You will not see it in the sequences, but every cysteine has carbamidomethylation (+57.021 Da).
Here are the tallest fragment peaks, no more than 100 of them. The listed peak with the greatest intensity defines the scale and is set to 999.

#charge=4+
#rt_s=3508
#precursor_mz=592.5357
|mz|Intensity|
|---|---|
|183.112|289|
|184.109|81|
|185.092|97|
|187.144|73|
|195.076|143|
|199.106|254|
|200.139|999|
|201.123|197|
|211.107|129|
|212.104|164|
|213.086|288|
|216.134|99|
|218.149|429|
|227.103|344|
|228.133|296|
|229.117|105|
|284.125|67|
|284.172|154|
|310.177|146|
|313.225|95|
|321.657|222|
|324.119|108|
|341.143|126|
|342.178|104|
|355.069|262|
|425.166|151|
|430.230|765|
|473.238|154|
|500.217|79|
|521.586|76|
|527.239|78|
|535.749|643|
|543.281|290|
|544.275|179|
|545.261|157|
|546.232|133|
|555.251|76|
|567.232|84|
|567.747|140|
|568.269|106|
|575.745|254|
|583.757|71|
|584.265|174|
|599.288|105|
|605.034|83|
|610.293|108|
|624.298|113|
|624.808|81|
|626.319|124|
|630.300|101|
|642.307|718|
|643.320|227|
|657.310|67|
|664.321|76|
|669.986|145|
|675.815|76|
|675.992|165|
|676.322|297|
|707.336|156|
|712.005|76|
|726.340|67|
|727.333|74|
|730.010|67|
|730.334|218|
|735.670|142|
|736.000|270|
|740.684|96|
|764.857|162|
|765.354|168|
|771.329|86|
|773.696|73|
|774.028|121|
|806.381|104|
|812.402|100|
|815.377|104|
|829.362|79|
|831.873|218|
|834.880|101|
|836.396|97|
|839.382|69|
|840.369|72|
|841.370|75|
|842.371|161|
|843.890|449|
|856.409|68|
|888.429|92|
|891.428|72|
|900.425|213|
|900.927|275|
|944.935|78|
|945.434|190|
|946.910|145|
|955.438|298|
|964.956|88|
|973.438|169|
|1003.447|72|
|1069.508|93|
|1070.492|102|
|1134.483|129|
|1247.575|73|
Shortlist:
  NLNPELGTDTDKEQWNEVHK, very high, 99%
Elemental formula: C101H155N29O37
Monoisotopic mass: 2366.1139 Da
Matched intensity: 32%
Bonds covered: 12 of 19
Residues the ladder does not order: N1-L2, T10-K12, E13-Q14, N16-V18, H19-K20
Annotation:
- y2, 284.17
- y5, 626.32
- y6, 812.40
- y8, 1069.51
- y11^2, 707.34
- y12^2, 764.86
- y13^2, 815.38
- y14^2, 843.89
- y15^2, 900.43
- y16^2, 964.96
- y17^3, 675.99
- y18^2, 1070.49
- y18^4, 535.75
- b2, 228.13
- b3, 342.18
- b5, 568.27
- y13-H2O^2, 806.38
- y14-H2O^2, 834.88
- y15-H2O^2, 891.43
- b2-NH3, 211.11
- b6-NH3, 664.32
- a2, 200.14
- NPE internal, 341.14
- y17^3 13C, 676.32
- y12^2 13C, 765.35
- y15^2 13C, 900.93

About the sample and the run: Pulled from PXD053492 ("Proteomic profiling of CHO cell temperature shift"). Derived from Cricetulus griseus. Recorded for this sample: strain: CHO-K1 (monoclonal antibody producing); material: cells; medium: SFM-II; treatment: temperature shift to 31 °C. Enzyme used for proteolysis: trypsin. Instrument and fragmentation method: Orbitrap Eclipse, HCD.